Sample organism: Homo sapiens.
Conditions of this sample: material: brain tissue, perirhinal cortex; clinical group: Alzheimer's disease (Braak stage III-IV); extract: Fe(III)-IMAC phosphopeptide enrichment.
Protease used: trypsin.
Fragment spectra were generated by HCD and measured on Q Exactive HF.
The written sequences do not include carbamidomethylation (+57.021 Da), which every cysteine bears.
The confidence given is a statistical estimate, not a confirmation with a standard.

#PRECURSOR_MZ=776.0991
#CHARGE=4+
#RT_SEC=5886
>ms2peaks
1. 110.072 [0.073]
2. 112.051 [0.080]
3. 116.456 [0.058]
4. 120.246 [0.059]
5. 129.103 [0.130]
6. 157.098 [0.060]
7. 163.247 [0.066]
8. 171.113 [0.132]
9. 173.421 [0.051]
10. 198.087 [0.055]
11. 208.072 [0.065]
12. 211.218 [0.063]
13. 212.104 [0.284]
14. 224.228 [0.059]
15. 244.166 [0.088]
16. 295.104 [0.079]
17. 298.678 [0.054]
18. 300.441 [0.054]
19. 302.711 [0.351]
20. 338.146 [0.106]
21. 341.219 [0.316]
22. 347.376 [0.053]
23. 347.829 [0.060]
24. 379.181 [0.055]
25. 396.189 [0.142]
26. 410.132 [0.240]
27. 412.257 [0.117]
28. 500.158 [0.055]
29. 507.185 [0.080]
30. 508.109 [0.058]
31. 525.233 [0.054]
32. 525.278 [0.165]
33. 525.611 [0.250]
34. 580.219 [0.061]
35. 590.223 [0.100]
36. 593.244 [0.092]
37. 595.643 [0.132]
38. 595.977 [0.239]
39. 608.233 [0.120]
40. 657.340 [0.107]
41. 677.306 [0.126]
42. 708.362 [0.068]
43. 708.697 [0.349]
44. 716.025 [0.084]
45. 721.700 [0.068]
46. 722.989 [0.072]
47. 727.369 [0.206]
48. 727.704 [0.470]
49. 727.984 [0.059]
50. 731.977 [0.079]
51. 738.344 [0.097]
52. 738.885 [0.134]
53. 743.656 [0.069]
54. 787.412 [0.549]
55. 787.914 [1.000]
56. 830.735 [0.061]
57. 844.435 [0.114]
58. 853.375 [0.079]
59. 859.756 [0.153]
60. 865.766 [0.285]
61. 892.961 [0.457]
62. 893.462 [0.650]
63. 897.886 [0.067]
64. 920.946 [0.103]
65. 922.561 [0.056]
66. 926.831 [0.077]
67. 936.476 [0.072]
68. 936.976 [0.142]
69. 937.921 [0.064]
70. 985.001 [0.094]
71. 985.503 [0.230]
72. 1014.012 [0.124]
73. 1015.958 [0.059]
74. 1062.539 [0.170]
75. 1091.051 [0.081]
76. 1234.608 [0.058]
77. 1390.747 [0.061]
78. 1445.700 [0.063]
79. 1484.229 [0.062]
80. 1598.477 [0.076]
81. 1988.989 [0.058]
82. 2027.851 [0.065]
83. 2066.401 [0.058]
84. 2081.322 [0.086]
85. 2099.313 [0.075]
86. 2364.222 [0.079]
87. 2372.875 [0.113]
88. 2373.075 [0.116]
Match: (pyro)-QNS(ph)DPTSEGPGPSPNPPAWVRPDNEAPPK - very high
Modifications: cyclisation to pyroglutamate on the N-terminus and phosphorylation on S3
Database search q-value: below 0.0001
Taxon: Homo sapiens
Residues the ladder does not order: Q1-D4, P5-E8, P10-G11, P17-E25, P28-K29
Labelled peaks: 129.103 = y1-H2O, 171.113 = y3++, 198.087 = a2, 208.072 = b2-H2O, 212.104 = int GPG, 244.166 = y2, 295.104 = b3-H3PO4, 341.219 = y3, 396.189 = int PSPN, 410.132 = b4-H3PO4, 412.257 = y4, 507.185 = b5-H3PO4, 508.109 = b4, 525.278 = y14+++, 525.611 = y14+++ iso1, 595.643 = y16+++, 595.977 = y16+++ iso1, 608.233 = b6-H3PO4, 708.362 = y20+++, 727.369 = y21+++, 727.704 = y21+++ iso1, 738.885 = y13++, 787.412 = y14++, 787.914 = y14++ iso1, 844.435 = y15++, 892.961 = y16++, 893.462 = y16++ iso1, 936.476 = y17++, 936.976 = y17++ iso1, 985.001 = y18++